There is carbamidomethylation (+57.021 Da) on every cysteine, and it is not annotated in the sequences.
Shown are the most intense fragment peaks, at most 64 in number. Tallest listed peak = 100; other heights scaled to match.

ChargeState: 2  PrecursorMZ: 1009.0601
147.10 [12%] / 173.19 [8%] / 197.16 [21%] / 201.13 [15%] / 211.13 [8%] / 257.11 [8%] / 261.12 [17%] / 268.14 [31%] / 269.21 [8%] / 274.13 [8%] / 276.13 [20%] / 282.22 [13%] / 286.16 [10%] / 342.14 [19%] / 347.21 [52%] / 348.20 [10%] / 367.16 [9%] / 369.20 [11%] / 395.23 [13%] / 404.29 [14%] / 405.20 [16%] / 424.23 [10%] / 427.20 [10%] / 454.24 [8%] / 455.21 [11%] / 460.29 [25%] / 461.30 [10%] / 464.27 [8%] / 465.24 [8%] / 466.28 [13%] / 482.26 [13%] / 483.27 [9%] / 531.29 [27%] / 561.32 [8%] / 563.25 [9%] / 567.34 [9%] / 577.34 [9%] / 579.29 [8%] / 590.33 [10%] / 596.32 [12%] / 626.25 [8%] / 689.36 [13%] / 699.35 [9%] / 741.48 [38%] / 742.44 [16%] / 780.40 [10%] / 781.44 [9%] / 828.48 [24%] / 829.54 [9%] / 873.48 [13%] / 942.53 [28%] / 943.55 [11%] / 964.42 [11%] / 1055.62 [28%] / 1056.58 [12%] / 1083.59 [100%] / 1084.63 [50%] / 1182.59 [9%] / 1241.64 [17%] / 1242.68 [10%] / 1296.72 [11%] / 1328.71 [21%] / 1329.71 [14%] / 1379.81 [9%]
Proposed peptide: LTAFQQSWLNSPLAISLK [0.99]
Modifications: none; Calculated monoisotopic mass: 2016.1044 Da; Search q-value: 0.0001; From protein: Shikimate dehydrogenase (NADP(+)) (aroE, Q113A7); Position in protein: 173-190; Taxon: Trichodesmium erythraeum; Neutral mass: 2016.106 Da; Stretches of unproven order: L1-A3, F4-Q5, P12-L13, S16-L17
Explained peaks:
147.10 [12%] y1 / 173.19 [8%] ? / 197.16 [21%] b2-H2O / 201.13 [15%] ? / 211.13 [8%] ? / 257.11 [8%] ? / 261.12 [17%] ? / 268.14 [31%] b3-H2O / 269.21 [8%] ? / 274.13 [8%] ? / 276.13 [20%] ? / 282.22 [13%] ? / 286.16 [10%] b3 / 342.14 [19%] ? / 347.21 [52%] y3 / 348.20 [10%] ? / 367.16 [9%] ? / 369.20 [11%] ? / 395.23 [13%] ? / 404.29 [14%] ? / 405.20 [16%] a4 / 424.23 [10%] ? / 427.20 [10%] ? / 454.24 [8%] ? / 455.21 [11%] ? / 460.29 [25%] y4 / 461.30 [10%] y4 M+1 / 464.27 [8%] ? / 465.24 [8%] ? / 466.28 [13%] ? / 482.26 [13%] ? / 483.27 [9%] ? / 531.29 [27%] y5 / 561.32 [8%] b5 / 563.25 [9%] ? / 567.34 [9%] ? / 577.34 [9%] ? / 579.29 [8%] ? / 590.33 [10%] ? / 596.32 [12%] ? / 626.25 [8%] ? / 689.36 [13%] b6 / 699.35 [9%] ? / 741.48 [38%] y7 / 742.44 [16%] y7 M+1 / 780.40 [10%] ? / 781.44 [9%] ? / 828.48 [24%] y8 / 829.54 [9%] y8 M+1 / 873.48 [13%] ? / 942.53 [28%] y9 / 943.55 [11%] y9 M+1 / 964.42 [11%] ? / 1055.62 [28%] y10 / 1056.58 [12%] y10 M+1 / 1083.59 [100%] ? / 1084.63 [50%] ? / 1182.59 [9%] ? / 1241.64 [17%] y11 / 1242.68 [10%] y11 M+1 / 1296.72 [11%] ? / 1328.71 [21%] y12 / 1329.71 [14%] y12 M+1 / 1379.81 [9%] ?

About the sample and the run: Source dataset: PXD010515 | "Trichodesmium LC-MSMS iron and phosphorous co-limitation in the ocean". Sample: Trichodesmium erythraeum IMS101. Recorded for this sample: strain: IMS101. Digestion protease: trypsin. Instrument: Orbitrap Fusion. MS2 resolution: low (0.5 m/z tolerance).